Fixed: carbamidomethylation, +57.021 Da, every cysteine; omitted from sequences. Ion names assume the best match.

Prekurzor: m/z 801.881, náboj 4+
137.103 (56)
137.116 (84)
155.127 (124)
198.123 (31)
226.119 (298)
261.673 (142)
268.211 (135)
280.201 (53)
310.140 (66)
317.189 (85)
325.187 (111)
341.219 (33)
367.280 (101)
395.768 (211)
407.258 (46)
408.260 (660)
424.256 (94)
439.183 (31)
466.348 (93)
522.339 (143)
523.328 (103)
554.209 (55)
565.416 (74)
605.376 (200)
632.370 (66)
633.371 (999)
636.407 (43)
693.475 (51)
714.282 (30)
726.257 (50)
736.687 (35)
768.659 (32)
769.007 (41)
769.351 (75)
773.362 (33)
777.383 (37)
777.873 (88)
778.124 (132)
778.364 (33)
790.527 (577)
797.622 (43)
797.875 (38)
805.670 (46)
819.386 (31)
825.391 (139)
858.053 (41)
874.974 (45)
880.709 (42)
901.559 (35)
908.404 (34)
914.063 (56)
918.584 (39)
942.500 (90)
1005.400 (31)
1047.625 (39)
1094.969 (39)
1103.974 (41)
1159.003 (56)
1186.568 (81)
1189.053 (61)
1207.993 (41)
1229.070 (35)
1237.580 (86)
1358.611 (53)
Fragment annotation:
y1 155.127
y2 268.211
y3 367.280
y4 466.348
y5 565.416
y6 693.475
y7 790.527
y7^2+ 395.768
y8 918.584
y9 1047.625
y22^3+ 858.053
b2 280.201
b3 408.260
b5 633.371
b5^2+ 317.189
b8 942.500
b10 1186.568
b12 1358.611
b20^2+ 1207.993
b20^3+ 805.670
b22^3+ 880.709
y1-H2O 137.116
y8-NH3 901.559
y21-H3PO4^2+ 1189.053
y22-H3PO4^2+ 1237.580
b19-H3PO4^2+ 1094.969
b20-H3PO4^2+ 1159.003
a5 605.376
p-H3PO4^4+ 777.383
p-NH3^4+ 797.622
internal-QP-CO 198.123
internal-QP 226.119
internal-PPD 310.140
internal-PQV 325.187
internal-PQVV 424.256
internal-PPDE 439.183
internal-PQVVV 523.328
internal-PPDED 554.209
internal-PQVVVL 636.407
p-NH3^4+ M+1 797.875
Top hit: R(+10.01)IQPQPPDEDGDHS(+79.97)DK(+8.01)EDEQPQVVVLK(+8.01), firm
Theoretical neutral mass: 3203.4982 Da; Bond coverage: 15 of 26; From protein: Uncharacterized protein KIAA1143 (KIAA1143, Q96AT1); Protein positions: 37-63; Protein's organism: Homo sapiens

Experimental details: Material from Homo sapiens was analysed. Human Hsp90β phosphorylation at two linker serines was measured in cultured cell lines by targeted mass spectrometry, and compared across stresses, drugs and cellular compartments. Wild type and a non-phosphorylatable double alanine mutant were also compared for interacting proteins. The instrument was Orbitrap Fusion.